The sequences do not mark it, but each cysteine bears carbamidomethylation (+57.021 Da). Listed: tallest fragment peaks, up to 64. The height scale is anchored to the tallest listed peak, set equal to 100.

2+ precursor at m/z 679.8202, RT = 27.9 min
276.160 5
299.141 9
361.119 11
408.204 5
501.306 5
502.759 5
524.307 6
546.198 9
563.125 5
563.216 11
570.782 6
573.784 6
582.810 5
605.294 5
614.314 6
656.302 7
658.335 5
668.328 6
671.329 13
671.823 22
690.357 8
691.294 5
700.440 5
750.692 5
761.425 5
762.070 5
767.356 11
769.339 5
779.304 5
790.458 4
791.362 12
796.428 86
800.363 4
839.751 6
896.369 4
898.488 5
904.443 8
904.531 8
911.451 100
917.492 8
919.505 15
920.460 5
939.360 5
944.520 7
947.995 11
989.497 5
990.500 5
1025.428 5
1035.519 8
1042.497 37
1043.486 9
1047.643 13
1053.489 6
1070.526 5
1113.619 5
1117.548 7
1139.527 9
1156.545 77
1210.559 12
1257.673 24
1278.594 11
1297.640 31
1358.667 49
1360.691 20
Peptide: TTNMDPYFLEK 0.99
Error: +2.5 ppm
Share of listed intensity explained: 41%
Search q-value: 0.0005
Residues the ladder does not order: P6-L9, E10-K11
What each peak is: y2 276.160, b3-H2O 299.141, internal-NMD 361.119, b5 563.216, y6 796.428, y7 911.451, y8 1042.497, y9-NH3 1139.527, y9 1156.545

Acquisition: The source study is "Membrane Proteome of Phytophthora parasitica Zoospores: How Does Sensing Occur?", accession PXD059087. The origin of the sample is Phytophthora nicotianae. Sample details: material: zoospore flagella membrane fraction; time: zoospore stage; medium: V8 liquid medium, then 2% water agar for 7 days, zoospores released in water; extract: membrane-enriched (Mem-PER), SDS-PAGE gel band in-gel tryptic digest. The protease used was trypsin. Which instrument? timsTOF Pro.